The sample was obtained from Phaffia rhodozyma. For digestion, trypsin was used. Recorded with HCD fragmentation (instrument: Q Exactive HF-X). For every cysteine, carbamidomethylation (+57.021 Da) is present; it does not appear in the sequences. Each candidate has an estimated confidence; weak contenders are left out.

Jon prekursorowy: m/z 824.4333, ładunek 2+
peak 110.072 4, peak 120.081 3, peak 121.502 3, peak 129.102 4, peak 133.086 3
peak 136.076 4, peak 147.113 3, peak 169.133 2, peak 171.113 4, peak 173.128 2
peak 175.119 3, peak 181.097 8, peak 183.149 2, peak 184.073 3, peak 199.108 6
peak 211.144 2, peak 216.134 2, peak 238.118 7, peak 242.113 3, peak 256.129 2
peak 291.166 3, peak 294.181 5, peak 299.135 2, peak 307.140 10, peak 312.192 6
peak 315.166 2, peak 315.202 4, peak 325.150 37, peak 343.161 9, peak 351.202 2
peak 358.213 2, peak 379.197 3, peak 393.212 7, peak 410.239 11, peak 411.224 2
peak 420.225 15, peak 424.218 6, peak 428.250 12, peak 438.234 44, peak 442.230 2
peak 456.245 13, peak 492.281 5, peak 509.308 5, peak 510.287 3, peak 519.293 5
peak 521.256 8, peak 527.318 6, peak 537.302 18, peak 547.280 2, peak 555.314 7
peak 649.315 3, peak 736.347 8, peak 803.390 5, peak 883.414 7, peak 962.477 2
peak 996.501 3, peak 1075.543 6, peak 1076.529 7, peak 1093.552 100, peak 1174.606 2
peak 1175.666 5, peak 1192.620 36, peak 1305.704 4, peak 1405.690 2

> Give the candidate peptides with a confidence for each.
SGPTIVPLFSQTEGSK
Assignment confidence: 0.99

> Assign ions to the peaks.
120.081: imm(F), 129.102: y1-18, 147.113: y1, 171.113: int. PT-28, 181.097: int. PT-18, 183.149: int. PL-28, 199.108: int. PT, 211.144: int. PL, 216.134: y2-18, 238.118: int. GPT-18, 242.113: b3, 256.129: int. GPT, 291.166: y3, 294.181: int. PTI-18, 312.192: int. PTI, 315.166: a4, 325.150: b4-18, 343.161: b4, 358.213: int. PLF, 428.250: a5, 438.234: b5-18, 456.245: b5, 521.256: y5, 527.318: a6, 537.302: b6-18, 547.280: y10^2, 555.314: b6, 649.315: y6, 736.347: y7, 883.414: y8, 996.501: y9, 1075.543: y10-18, 1076.529: y10-17, 1093.552: y10, 1174.606: y11-18, 1192.620: y11, 1305.704: y12